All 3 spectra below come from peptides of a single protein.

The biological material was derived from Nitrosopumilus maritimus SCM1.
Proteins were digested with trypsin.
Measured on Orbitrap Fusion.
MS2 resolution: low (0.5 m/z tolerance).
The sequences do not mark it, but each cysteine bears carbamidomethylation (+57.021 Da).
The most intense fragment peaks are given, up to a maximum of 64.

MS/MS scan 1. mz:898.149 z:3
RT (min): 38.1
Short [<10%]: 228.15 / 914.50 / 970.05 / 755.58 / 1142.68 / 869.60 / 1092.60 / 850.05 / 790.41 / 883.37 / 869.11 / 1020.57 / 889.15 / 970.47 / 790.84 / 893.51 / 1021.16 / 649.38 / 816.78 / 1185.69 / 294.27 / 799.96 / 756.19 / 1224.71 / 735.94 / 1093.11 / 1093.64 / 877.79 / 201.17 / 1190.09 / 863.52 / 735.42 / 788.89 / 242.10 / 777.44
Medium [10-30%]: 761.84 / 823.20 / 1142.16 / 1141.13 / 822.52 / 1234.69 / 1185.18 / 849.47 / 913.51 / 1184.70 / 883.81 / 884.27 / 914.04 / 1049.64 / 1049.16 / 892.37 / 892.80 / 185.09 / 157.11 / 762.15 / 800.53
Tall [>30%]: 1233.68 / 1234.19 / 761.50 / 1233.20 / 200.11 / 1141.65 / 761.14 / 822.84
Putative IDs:
1. NIPSPSGTIQVEICPIRPLNYPAR - very high
Fragment annotation: 157.11 = y1-18, 200.11 = a2, 228.15 = b2, 735.42 = y12^2, 761.50 = y20^3, 790.41 = y21^3, 799.96 = y13^2, 822.84 = y22^3, 849.47 = y14^2 or b9-18, 892.37 = prec-18^3, 913.51 = y15^2, 970.05 = y16^2, 1020.57 = y17^2, 1049.16 = y18^2, 1092.60 = y19^2, 1141.13 = y20^2, 1184.70 = y21^2, 1233.20 = y22^2

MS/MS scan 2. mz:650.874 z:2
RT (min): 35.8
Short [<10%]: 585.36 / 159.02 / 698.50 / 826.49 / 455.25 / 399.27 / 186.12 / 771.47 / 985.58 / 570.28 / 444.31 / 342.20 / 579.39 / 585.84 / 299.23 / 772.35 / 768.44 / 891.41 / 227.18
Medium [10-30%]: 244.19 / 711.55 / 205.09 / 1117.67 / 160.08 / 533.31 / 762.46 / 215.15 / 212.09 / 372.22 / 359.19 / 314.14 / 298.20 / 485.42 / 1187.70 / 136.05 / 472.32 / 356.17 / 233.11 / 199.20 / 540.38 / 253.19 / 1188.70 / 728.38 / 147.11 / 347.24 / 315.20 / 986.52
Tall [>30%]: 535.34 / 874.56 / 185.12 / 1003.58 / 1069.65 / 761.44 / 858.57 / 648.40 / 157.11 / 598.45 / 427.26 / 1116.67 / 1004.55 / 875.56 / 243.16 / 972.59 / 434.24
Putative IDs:
1. LALELIDVSAEK - very high
Fragment annotation: 147.11 = y1, 157.11 = a2, 185.12 = b2, 298.20 = b3, 347.24 = y3, 399.27 = a4, 427.26 = b4, 434.24 = y4, 533.31 = y5, 540.38 = b5, 585.36 = y11-18^2, 648.40 = y6, 761.44 = y7, 762.46 = y7 M+1, 768.44 = b7, 874.56 = y8, 875.56 = y8 M+1, 985.58 = y9-18, 986.52 = y9-17, 1003.58 = y9, 1004.55 = y9 M+1, 1116.67 = y10, 1117.67 = y10 M+1, 1187.70 = y11, 1188.70 = y11 M+1

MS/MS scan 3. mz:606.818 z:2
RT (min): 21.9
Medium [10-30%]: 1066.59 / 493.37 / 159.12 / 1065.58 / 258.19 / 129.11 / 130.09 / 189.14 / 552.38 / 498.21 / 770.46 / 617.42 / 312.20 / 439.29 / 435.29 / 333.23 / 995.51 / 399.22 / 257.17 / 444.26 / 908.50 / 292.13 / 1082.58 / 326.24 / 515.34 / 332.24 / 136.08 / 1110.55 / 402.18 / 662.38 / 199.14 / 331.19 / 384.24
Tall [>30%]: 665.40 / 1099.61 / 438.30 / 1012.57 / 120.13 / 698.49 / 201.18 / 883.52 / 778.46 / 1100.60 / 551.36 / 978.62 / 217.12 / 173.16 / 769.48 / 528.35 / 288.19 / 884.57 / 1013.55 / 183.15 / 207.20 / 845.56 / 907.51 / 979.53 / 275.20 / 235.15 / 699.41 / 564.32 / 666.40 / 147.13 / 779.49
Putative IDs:
1. LSENAFLYQK - very high
Fragment annotation: 120.13 = immonium F, 129.11 = y1-18, 136.08 = immonium Y, 147.13 = y1, 173.16 = a2, 183.15 = b2-18, 201.18 = b2, 257.17 = y2-18, 258.19 = y2-17, 275.20 = y2, 312.20 = b3-18, 438.30 = y3, 439.29 = y3 M+1, 444.26 = b4, 515.34 = b5, 551.36 = y4, 552.38 = y4 M+1, 662.38 = b6, 698.49 = y5, 699.41 = y5 M+1, 769.48 = y6, 770.46 = y6 M+1, 883.52 = y7, 995.51 = y8-17, 1012.57 = y8, 1013.55 = y8 M+1, 1066.59 = b9, 1082.58 = y9-17, 1099.61 = y9, 1100.60 = y9 M+1

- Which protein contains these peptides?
  DUF432 domain-containing protein (Nmar_0972, A9A3D6).

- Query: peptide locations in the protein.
  LSENAFLYQK (43-52), NIPSPSGTIQVEICPIRPLNYPAR (63-86), LALELIDVSAEK (222-233).

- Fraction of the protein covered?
  46 of 258 amino acid residues (18%).